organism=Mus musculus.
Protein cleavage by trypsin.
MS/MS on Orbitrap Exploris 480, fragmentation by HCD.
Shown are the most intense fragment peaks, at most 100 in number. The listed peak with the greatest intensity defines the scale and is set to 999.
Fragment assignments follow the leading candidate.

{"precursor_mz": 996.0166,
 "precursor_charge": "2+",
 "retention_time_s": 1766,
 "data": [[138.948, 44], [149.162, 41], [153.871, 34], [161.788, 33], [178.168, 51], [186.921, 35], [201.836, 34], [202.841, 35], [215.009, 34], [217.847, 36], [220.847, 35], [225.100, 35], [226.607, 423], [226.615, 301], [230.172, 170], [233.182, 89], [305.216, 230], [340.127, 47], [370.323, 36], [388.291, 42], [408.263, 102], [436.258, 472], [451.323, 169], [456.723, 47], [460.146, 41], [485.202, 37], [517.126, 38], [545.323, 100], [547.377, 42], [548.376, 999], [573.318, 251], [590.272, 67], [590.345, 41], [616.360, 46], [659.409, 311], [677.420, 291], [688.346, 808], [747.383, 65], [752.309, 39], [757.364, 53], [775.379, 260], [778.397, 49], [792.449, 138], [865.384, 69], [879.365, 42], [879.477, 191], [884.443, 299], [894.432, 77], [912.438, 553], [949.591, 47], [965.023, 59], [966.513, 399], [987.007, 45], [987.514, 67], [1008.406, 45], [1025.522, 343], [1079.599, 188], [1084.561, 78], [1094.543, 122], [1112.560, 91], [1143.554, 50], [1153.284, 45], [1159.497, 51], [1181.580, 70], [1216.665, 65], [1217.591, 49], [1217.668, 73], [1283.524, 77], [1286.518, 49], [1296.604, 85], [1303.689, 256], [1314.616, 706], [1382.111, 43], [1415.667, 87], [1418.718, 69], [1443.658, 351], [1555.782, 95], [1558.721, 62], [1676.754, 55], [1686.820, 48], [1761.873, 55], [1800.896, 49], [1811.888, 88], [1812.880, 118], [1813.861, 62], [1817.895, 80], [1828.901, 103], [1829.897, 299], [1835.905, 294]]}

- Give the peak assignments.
  451.323 -> y1 +K[+304.2071]; 548.376 -> y2 +P; 677.420 -> y3 +E; 792.449 -> y4 +D; 879.477 -> y5 +S; 966.513 -> y6 +S; 1079.599 -> y7 +L; 1216.665 -> y8 +H; 1303.689 -> y9 +S; 1418.718 -> y10 +D; 1555.782 -> y11 +H; 778.397 -> y11++; 436.258 -> b1 +[+304.2071]-M; 573.318 -> b2 +H; 688.346 -> b3 +D; 775.379 -> b4 +S; 912.438 -> b5 +H; 1025.522 -> b6 +L; 1112.560 -> b7 +S; 1314.616 -> b9 +SD; 1443.658 -> b10 +E; 659.409 -> y3-H2O; 757.364 -> b4-H2O; 894.432 -> b5-H2O; 1094.543 -> b7-H2O; 1181.580 -> b8-H2O; 1296.604 -> b9-H2O; 408.263 -> a1; 545.323 -> a2; 747.383 -> a4; 884.443 -> a5; 1084.561 -> a7; 1415.667 -> a10; 987.007 -> precursor-H2O++; 225.100 -> internal SH; 340.127 -> internal HDS; 305.216 -> whole tag; 987.514 -> precursor-H2O++ isotope; 1217.668 -> y8 isotope

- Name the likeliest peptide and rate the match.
  * [+304.2071]-MHDSHLSSDEPK[+304.2071] (0.99)

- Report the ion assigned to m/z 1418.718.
  Peak m/z 1418.718 -> y10: the last 10 residues (DSHLSSDEPK), charge 1+.

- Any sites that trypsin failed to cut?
  Zero missed sites.

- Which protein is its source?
  Excitatory amino acid transporter 2 (Slc1a2, P43006), residues 18 to 29.

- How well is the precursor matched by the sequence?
  Theoretical m/z 996.0110; mass error +5.6 ppm.